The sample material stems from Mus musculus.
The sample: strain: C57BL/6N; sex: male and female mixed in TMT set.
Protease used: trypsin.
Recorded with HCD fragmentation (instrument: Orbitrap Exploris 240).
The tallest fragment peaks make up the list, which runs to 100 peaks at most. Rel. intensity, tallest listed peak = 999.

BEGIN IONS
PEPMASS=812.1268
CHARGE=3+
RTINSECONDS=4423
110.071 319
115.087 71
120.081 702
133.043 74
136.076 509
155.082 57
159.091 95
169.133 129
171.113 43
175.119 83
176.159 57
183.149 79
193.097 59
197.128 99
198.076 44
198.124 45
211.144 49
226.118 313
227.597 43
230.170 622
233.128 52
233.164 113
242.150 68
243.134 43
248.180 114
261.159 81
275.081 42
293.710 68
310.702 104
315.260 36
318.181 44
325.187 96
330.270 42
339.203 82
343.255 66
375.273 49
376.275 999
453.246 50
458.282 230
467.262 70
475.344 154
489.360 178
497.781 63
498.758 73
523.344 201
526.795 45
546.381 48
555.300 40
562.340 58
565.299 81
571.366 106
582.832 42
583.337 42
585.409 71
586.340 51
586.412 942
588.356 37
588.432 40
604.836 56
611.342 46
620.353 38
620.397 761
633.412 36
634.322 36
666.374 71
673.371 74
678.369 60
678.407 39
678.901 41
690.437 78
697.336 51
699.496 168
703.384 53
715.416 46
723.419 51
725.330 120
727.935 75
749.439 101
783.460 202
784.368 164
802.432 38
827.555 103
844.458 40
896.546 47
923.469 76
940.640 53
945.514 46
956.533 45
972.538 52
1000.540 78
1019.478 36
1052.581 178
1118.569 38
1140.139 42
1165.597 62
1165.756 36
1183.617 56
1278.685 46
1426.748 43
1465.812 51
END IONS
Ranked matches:
1) FLGYTEK(tmt)DLELLYPFK(tmt) (99%)
Modifications: a TMT 6/10/11-plex tag on K7 and a TMT 6/10/11-plex tag on K16
Monoisotopic mass: 2433.3601 Da
Precursor mass error: -0.6 ppm
Explained intensity: 39%
Bonds covered: 8 of 15
Source protein: Epoxide hydrolase 1 (Ephx1, Q9D379)
Location: 271-286
Order taken from the database: F1-L2, Y4-D8, L9-L11
Fragment ions: 120.081 (imm. F), 136.076 (imm. Y), 230.170 (whole tag), 233.164 (a2), 261.159 (b2), 310.702 (y3^2), 318.181 (b3), 376.275 (y1), 523.344 (y2), 588.356 (int TEK(tmt)), 620.397 (y3), 703.384 (int TEK(tmt)D), 715.416 (int EK(tmt)DL), 783.460 (y4), 896.546 (y5), 1183.617 (b8), 1278.685 (b9-18)